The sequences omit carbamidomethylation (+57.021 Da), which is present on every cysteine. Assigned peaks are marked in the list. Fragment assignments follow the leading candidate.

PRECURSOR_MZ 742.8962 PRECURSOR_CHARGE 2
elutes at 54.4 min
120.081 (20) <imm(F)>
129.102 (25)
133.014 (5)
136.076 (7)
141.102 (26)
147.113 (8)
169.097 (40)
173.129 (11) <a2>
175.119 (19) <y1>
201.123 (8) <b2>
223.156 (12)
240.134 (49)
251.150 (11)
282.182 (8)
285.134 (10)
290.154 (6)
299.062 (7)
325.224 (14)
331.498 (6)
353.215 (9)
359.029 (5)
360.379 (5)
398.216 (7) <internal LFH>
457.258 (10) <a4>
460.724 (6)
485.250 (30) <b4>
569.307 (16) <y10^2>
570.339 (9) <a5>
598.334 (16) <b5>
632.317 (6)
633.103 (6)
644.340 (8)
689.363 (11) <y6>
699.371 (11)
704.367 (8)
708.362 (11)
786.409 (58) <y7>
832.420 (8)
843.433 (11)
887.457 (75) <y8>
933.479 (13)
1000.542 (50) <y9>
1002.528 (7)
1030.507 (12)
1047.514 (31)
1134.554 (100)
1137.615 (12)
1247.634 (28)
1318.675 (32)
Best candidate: SLFHITPGSEQIR (confident)
Chemical formula: C66H105N19O20 | Theoretical neutral mass: 1483.7783 Da | Share of listed intensity explained: 38% | Bonds covered: 7 of 12 | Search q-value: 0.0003 | Measured neutral mass: 1483.778 Da | Order not fixed by the main ion series: S1-L2, G8-I12

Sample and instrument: Protein digestion was performed with trypsin. Tandem mass spectra were obtained on Q Exactive HF.